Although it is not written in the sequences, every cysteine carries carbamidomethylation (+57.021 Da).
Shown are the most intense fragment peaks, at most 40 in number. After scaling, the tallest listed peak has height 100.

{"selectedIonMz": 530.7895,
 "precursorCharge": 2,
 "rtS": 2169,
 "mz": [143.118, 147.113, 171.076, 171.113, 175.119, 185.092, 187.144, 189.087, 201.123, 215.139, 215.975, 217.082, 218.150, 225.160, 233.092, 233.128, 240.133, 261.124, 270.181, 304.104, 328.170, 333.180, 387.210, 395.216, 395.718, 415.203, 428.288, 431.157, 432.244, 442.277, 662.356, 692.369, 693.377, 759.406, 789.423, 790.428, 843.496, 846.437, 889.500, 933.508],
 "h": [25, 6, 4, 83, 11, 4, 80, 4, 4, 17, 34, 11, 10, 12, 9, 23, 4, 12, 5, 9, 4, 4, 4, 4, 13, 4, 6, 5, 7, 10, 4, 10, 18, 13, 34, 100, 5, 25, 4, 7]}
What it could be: {"TISPMVVDAK": 0.99}
Molecular formula: C46H81N11O15S; Source protein: Vinculin (VCL, A0ABI0NNT6); Protein positions: 793-802; Order not shown by the fragments: T1-I2, M5-V6
Assignments: y1 (147.11), a2 (187.14), y2-NH3 (201.12), b2 (215.14), y2 (218.15), internal PMV (328.17), y3 (333.18), internal SPMV (415.20), y4 (432.24), y6 (662.36), y7 (759.41), y8 (846.44)
Likely also present: VAVPYSPAVR, charge 2, m/z 529.80; its peaks: b2 (171.11), y1 (175.12), b3 (270.18), y4 (442.28), y6 (692.37), y7 (789.42)

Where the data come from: Organism of origin: Bos taurus. The sample: material: anterior pituitary; time: 21 weeks of age. Protein digestion was performed with trypsin. The fragmentation method was HCD, and the measurements were made on Q Exactive HF.